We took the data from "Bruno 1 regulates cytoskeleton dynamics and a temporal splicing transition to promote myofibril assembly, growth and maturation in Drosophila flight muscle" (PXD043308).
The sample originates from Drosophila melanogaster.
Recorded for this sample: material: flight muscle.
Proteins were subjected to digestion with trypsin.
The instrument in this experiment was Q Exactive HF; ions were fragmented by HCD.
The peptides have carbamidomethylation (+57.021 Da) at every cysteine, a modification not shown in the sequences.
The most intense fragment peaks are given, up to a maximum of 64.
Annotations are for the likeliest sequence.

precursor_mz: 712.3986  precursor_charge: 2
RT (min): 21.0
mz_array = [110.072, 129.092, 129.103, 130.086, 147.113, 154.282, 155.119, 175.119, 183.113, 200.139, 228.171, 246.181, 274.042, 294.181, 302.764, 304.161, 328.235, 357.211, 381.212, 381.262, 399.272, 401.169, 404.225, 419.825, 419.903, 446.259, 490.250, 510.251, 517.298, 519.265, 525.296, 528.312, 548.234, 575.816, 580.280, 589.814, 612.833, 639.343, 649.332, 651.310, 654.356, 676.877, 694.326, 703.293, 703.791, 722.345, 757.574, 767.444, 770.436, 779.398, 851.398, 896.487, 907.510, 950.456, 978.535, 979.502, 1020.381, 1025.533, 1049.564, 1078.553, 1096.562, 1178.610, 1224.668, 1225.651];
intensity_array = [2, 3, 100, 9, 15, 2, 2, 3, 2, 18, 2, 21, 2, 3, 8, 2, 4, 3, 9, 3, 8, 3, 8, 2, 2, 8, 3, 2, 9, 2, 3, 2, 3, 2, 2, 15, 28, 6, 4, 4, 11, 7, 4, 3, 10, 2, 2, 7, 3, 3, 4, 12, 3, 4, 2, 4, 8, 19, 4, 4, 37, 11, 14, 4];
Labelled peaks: 147.113 y1, 246.181 y2, 446.259 y4, 517.298 y5, 654.356 y6, 767.444 y7, 896.487 y8, 1025.533 y9, 1096.562 y10, 1224.668 y11, 612.833 y11++, 676.877 y12++, 200.139 b2, 328.235 b3, 399.272 b4, 528.312 b5, 770.436 b7, 907.510 b8, 978.535 b9, 1049.564 b10, 525.296 b10++, 1178.610 b11, 589.814 b11++, 639.343 b12++, 129.103 y1-H2O, 130.086 y1-NH3, 228.171 y2-H2O, 357.211 y3-H2O, 1078.553 y10-H2O, 183.113 b2-NH3, 381.262 b4-H2O, 110.072 imm(H)
Top candidate: AKKAEELHAAEVK, near certain
PTMs: none
Molecular formula: C62H106N18O20
Calculated mass: 1422.7831 Da
Error: -0.3 ppm
Bond coverage: 12 of 12
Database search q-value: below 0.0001
Measured neutral mass: 1422.783 Da